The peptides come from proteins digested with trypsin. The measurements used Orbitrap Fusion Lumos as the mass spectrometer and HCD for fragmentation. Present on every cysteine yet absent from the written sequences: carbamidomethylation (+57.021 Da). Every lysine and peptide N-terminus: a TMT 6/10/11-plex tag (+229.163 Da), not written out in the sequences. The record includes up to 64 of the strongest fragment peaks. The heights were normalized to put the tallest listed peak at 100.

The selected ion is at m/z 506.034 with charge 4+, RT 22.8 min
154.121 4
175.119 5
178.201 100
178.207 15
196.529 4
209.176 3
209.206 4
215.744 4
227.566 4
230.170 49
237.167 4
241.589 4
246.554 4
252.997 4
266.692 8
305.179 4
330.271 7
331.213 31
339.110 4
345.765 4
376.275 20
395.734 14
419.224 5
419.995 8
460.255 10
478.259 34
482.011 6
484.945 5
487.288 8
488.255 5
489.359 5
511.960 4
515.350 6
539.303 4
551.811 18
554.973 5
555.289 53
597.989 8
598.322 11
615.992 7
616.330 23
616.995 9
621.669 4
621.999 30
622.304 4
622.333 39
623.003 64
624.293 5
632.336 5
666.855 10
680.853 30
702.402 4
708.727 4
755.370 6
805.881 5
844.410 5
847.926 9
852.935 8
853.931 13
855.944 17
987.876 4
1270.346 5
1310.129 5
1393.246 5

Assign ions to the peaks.
y1 +K 376.275 | y2 2+ +R 266.692 | y3 2+ +E 331.213 | y4 2+ +E 395.734 | y5 2+ +E 460.255 | y8 3+ +QKE 511.960 | y9 3+ +E 554.973 | b2 +EE 488.255 | b4 2+ +QK 487.288 | b5 2+ +E 551.811 | b6 2+ +E 616.330 | b7 2+ +E 680.853 | y2-NH3 515.350 | intact tag 230.170

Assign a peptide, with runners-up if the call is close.
EEQKEEEERK, 99%